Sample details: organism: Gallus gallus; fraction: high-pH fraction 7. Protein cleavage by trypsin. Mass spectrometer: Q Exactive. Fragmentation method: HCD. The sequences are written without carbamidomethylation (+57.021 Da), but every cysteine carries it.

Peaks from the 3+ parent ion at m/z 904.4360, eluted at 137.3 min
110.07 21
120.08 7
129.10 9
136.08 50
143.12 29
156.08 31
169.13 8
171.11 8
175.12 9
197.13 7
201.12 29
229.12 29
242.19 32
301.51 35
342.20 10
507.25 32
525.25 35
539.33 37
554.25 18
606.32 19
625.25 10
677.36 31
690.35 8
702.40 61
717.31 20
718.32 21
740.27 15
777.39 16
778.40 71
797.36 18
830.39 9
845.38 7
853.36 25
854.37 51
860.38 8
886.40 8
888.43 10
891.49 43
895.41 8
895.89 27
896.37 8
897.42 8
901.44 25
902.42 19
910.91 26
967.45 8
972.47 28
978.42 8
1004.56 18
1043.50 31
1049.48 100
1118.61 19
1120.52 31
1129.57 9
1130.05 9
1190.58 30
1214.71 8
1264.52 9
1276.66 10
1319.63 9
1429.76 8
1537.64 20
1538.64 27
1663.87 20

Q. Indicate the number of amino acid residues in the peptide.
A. Peptide length = 25 residues.

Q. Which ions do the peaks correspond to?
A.
  110.07 Imm-H
  175.12 y1
  201.12 a2
  229.12 b2
  342.20 b3
  507.25 y5
  606.32 y6
  677.36 y7
  718.32 b12^2+
  778.40 y8
  797.36 b14^2+
  845.38 b15-18^2+
  854.37 b15^2+
  891.49 y9
  902.42 b16-17^2+
  910.91 b16^2+
  967.45 b17^2+
  978.42 b8
  1004.56 y10
  1118.61 y11

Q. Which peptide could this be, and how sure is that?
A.
1) LDLSHCN(deam)HLTDQSANLLTAVGSSTR - 0.90

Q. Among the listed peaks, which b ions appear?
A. b2, b3, b8, b12, b14, b15, b16 and b17.